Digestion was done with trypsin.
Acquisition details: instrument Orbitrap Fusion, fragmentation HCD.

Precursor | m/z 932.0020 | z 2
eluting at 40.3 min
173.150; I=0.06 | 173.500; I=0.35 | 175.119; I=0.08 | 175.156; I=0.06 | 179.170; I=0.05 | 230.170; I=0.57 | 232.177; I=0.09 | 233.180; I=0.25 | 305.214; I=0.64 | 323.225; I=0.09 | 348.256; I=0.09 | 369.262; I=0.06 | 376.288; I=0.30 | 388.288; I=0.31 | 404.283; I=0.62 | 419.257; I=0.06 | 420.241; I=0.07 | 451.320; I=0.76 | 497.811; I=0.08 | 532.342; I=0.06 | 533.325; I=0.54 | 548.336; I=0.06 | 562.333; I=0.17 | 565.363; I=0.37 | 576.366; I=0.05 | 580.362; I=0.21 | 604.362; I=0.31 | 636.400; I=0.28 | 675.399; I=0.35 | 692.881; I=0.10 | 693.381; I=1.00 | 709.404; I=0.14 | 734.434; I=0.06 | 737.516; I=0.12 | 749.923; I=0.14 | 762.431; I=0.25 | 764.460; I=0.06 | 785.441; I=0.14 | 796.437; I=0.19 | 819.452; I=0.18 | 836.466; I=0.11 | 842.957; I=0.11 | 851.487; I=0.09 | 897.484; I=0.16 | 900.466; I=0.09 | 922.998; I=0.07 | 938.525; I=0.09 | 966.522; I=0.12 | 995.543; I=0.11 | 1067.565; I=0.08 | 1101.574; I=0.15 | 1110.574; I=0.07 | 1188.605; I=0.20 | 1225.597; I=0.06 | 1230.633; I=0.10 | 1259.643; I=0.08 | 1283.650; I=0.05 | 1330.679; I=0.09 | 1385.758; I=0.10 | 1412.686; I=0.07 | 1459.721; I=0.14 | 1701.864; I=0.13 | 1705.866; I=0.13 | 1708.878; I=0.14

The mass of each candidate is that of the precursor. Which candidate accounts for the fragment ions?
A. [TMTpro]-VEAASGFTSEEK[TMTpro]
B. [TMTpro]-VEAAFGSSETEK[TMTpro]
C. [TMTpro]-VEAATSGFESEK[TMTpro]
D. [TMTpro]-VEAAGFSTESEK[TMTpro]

[TMTpro]-VEAASGFTSEEK[TMTpro], listed as A.

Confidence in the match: 0.99
Annotation:
- 305.214: cleaved tag
- 376.288: a1
- 404.283: b1
- 451.320: y1
- 533.325: b2
- 576.366: a3
- 580.362: y2
- 604.362: b3
- 675.399: b4
- 709.404: y3
- 734.434: a5
- 762.431: b5
- 796.437: y4
- 819.452: b6
- 897.484: y5
- 922.998: prec-18^2+
- 938.525: a7
- 966.522: b7
- 1067.565: b8
- 1101.574: y7
- 1188.605: y8
- 1259.643: y9
- 1283.650: b10
- 1330.679: y10
- 1412.686: b11
- 1459.721: y11